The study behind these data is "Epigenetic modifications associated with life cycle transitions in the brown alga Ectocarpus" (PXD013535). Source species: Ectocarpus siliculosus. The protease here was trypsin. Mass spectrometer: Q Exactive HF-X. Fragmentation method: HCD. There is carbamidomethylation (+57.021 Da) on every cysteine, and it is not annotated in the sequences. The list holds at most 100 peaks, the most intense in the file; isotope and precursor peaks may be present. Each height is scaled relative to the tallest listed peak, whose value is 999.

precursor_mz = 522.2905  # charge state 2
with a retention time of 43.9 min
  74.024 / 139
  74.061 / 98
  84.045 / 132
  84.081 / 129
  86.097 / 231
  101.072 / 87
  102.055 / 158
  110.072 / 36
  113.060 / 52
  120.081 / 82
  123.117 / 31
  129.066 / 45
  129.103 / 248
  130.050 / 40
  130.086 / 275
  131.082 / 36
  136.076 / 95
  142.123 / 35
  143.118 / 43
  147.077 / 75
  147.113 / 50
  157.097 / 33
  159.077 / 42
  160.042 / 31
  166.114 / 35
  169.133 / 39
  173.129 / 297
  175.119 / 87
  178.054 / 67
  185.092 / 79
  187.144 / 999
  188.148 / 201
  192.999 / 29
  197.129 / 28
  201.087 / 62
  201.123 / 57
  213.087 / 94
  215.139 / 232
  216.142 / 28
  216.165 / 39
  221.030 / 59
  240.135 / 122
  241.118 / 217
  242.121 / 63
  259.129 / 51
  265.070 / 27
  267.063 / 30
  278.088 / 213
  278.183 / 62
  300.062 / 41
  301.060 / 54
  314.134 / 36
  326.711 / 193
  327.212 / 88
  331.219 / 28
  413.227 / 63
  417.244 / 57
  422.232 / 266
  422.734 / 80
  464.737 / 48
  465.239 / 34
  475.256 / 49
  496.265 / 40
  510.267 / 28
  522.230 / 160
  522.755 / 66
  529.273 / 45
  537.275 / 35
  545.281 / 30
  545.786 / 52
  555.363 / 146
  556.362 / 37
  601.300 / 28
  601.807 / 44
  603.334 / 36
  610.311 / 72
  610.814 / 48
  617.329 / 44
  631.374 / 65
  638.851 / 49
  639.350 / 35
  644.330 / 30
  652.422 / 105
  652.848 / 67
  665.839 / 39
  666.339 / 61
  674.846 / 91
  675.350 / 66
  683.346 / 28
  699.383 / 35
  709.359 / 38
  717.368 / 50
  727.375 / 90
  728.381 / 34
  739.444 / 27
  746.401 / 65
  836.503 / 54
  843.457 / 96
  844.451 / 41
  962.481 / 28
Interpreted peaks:
T immonium	74.06
K-NH3 immonium	84.08
L/I immonium	86.10
y1-H2O	129.10
y1-NH3	130.09
y1	147.11
a2	173.13
b2	201.12
y9-H2O(2+)	413.23
y5	417.24
y9(2+)	422.23
y9(2+) isotope	422.73
y7	631.37
y8	746.40
y9	843.46
Proposed sequence: SIPDTIAGAAK
Reliability: 99%
Other contenders: nothing close
Theoretical neutral mass: 1042.5659 Da | Error: +0.5 ppm | Share of listed intensity explained: 24% | Bonds covered: 5 of 10 | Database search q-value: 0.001 | Source protein: Uncharacterized protein (Esi_0283_0013, D8LK88) | Location: 327-337 | Organism: Ectocarpus siliculosus | Measured neutral mass: 1042.566 Da